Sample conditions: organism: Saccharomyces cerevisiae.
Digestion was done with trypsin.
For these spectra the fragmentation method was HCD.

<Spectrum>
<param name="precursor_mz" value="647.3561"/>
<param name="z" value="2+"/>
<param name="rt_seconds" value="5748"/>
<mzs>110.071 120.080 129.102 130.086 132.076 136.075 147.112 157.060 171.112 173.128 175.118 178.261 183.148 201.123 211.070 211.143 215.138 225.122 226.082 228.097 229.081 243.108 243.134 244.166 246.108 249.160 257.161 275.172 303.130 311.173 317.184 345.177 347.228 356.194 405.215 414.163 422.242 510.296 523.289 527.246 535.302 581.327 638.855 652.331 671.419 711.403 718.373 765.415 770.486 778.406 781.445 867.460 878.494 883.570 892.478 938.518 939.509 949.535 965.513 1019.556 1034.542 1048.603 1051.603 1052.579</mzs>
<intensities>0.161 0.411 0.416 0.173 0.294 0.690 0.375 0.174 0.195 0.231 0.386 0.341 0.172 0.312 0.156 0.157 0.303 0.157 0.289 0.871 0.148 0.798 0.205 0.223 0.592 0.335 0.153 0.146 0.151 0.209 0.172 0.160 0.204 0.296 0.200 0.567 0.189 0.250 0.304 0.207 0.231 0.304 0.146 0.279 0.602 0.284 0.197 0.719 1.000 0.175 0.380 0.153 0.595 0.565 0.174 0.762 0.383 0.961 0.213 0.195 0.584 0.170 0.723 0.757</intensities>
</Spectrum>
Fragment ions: 147.112 y1, 275.172 y2, 422.242 y3, 523.289 y4, 652.331 y5, 765.415 y6, 878.494 y7, 949.535 y8, 1048.603 y9, 246.108 b3, 345.177 b4, 129.102 y1-H2O, 130.086 y1-NH3, 257.161 y2-H2O, 405.215 y3-NH3, 157.060 b2-H2O, 228.097 b3-H2O, 317.184 a4, 120.080 F immonium
Candidate peptides:
1. SSAVAILETFQK (0.99)
Theoretical neutral mass: 1292.6976 Da
Matched intensity: 32%
Backbone bonds with an ion: 9 of 11
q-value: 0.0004
Measured neutral mass: 1292.698 Da
Termini: one end was not made by the enzyme